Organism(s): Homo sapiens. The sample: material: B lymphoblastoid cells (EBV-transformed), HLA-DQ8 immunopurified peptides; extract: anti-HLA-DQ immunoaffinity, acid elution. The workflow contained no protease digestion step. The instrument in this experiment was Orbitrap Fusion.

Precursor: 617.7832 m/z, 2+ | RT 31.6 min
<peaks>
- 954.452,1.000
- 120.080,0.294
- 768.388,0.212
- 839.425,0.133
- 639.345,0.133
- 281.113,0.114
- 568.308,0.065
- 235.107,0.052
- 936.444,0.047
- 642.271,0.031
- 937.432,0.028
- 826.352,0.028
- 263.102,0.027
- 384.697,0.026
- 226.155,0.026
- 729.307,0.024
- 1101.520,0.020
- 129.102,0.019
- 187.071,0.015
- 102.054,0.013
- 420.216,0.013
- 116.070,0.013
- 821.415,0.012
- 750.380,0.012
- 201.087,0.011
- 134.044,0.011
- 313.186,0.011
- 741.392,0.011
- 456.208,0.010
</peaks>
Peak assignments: y1+ +D 134.044, y2+ +F 281.113, b2+ +KP 226.155, b3+ +S 313.186, b6+ +PSA 568.308, b7+ +A 639.345, b8+ +E 768.388, b8++ 384.697, b9+ +A 839.425, b9++ 420.216, b10+ +D 954.452, b11+ +F 1101.520, y2-H2O+ 263.102, b8-H2O+ 750.380, b9-H2O+ 821.415, b10-H2O+ 936.444, b10-NH3+ 937.432, int AD 187.071, int AE 201.087, int PSAAE 456.208, immonium E 102.054, immonium F 120.080
Assignment: KPSPSAAEADFD, probability 0.99
Modifications: none
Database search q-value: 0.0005
Protein: Tax1-binding protein 1 (TAX1BP1, Q86VP1)
Species: Homo sapiens
Observed mass: 1233.552 Da
Order not shown by the fragments: K1-P2, P4-A6